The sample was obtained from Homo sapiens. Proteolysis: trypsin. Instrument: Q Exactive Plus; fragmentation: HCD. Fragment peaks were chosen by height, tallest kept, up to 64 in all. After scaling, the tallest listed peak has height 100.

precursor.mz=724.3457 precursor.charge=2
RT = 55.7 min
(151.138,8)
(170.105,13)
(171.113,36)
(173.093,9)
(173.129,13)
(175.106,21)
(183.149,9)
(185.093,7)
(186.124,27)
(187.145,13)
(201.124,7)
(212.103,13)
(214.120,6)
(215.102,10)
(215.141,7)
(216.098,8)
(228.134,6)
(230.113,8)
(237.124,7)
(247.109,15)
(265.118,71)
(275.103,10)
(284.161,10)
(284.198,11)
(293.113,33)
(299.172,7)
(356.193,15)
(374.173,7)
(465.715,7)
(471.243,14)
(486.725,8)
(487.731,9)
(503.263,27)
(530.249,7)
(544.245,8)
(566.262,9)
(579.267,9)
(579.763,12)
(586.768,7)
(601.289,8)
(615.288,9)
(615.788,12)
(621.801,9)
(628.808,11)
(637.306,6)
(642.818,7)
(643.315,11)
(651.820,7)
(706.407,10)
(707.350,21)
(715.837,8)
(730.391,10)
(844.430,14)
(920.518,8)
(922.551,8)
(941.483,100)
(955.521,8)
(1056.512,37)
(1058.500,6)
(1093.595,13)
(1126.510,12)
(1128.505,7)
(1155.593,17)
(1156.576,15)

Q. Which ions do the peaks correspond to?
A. y2 = 299.172, y3 = 356.193, y4 = 503.263, y6 = 730.391, y7 = 844.430, y8 = 941.483, y8^2+ = 471.243, y9 = 1056.512, y10 = 1155.593, b2 = 293.113, b2-18 = 275.103, b3-18 = 374.173, a2 = 265.118, prec-17^2+ = 715.837, internal-PN = 212.103, internal-VD = 215.102, internal-NI = 228.134

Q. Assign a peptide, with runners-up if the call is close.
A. EYVDPNNIFGNR[+10.0083] [near certain, 99%]